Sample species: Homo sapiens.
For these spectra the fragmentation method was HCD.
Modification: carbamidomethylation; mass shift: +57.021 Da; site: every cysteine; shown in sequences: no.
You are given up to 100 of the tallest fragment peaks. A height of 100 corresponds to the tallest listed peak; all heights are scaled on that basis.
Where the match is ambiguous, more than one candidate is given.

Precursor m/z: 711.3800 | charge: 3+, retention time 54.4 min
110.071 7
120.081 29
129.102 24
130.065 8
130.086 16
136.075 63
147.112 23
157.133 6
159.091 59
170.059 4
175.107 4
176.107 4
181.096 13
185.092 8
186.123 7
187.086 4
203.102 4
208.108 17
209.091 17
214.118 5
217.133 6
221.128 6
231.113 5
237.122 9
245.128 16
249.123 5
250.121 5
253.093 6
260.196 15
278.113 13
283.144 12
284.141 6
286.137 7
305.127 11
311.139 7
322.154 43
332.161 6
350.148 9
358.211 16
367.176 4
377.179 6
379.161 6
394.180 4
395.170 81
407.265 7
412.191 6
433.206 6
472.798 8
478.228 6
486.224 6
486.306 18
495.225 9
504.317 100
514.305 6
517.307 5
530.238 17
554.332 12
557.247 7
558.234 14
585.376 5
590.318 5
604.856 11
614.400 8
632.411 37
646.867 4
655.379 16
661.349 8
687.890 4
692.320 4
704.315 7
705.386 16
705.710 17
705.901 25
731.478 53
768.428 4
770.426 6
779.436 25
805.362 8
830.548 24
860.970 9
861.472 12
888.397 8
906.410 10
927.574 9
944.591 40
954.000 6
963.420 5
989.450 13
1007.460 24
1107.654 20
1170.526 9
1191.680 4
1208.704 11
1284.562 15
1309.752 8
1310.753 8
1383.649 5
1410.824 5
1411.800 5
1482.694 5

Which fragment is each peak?
y4 (504.317); b3-NH3 (395.170); immonium Y (136.075); immonium W (159.091); y6 (731.478); int(WY-CO) (322.154); y8 (944.591); y5 (632.411); immonium F (120.081); y13++ (779.436); y12++ (705.901); y7 (830.548); y1-H2O (129.102); b8-H2O (1007.460); y1 (147.112); y9 (1107.654); y4-H2O (486.306); b2-H2O (208.108); b2-NH3 (209.091); precursor-NH3+++ (705.710); int(PF) (245.128); y1-NH3 (130.086); y11++ (655.379); int(PFL) (358.211); b10-H2O (1284.562); y2 (260.196); b4-NH3 (558.234); int(YN) (278.113); y9++ (554.332); y14++ iso1 (861.472); int(YF-CO) (283.144); y10 (1208.704); y10++ (604.856); b7-H2O (906.410); int(WY) (350.148); y8-NH3 (927.574); y14++ (860.970); b9-H2O (1170.526); y11 iso1 (1310.753); int(TT-H2O) (185.092); b6-H2O (805.362); y11 (1309.752); y8++ (472.798); b4-H2O (557.247); int(NV-CO) (186.123); y3 (407.265); b5-H2O (704.315); int(YF) (311.139); int(YNV) (377.179); y15++ (954.000); int(PW) (284.141); y13-H2O++ (770.426); int(FT-CO) (221.128); int(PF-CO) (217.133); int(TYN) (379.161); int(TYNV) (478.228); int(NV) (214.118); int(FT) (249.123); int(FT-H2O) (231.113); b11-H2O (1383.649); b12-H2O (1482.694); int(TT-CO) (175.107); y10-NH3 (1191.680); int(TT) (203.102); y11-NH3++ (646.867)

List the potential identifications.
QPWYFTTTYNVVKPFLK
Reliability: almost certain

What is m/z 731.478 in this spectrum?
For m/z 731.478, the assignment is y6: the last 6 residues (VKPFLK), charge 1+.

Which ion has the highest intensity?
The signal at m/z 504.317 corresponds to y4, namely the last 4 residues (PFLK), charge 1+.

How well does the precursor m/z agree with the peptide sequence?
The calculated m/z comes out at 711.3787, for an error of +1.8 ppm.

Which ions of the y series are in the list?
y1, y2, y3, y4, y5, y6, y7, y8, y9, y10, y11, y12, y13, y14 and y15.